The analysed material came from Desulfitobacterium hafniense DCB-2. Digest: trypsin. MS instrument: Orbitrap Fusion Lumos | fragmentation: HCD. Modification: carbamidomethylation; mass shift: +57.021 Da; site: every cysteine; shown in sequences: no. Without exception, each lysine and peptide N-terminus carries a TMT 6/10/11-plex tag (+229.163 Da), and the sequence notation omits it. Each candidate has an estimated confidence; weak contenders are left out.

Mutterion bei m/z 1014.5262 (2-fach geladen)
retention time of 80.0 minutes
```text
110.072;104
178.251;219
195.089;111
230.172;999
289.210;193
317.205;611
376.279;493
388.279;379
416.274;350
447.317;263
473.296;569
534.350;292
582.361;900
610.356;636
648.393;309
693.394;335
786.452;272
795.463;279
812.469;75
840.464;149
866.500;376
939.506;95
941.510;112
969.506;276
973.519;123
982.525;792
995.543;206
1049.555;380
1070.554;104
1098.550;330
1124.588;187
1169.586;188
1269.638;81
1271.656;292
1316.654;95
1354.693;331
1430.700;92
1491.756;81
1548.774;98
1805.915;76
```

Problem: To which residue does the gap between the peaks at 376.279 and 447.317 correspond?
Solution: The spacing of 71.038 matches alanine (A), whose residue mass is 71.037.

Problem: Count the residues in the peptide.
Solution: 14 residues long.

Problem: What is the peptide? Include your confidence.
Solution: SVGHM[Oxidation]FEEAFNSAK
Match probability: 0.99
Next best: n/a

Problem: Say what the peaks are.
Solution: 110.072 = imm. H; 195.089 = int(GH); 230.172 = intact tag; 289.210 = a1+; 317.205 = b1+; 376.279 = y1+; 388.279 = a2+; 416.274 = b2+; 447.317 = y2+; 473.296 = b3+; 534.350 = y3+; 582.361 = a4+; 610.356 = b4+; 648.393 = y4+; 693.394 = b5-CH4SO+; 795.463 = y5+; 840.464 = b6-CH4SO+; 866.500 = y6+; 969.506 = b7-CH4SO+; 982.525 = precursor-CH4SO++; 995.543 = y7+; 1098.550 = b8-CH4SO+; 1124.588 = y8+; 1169.586 = b9-CH4SO+; 1271.656 = y9+; 1316.654 = b10-CH4SO+; 1354.693 = y10-CH4SO+; 1430.700 = b11-CH4SO+; 1491.756 = y11-CH4SO+; 1548.774 = y12-CH4SO+

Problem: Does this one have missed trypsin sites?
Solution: There are none.

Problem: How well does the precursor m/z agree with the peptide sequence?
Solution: The error is +9.4 ppm, given a calculated m/z of 1014.5167.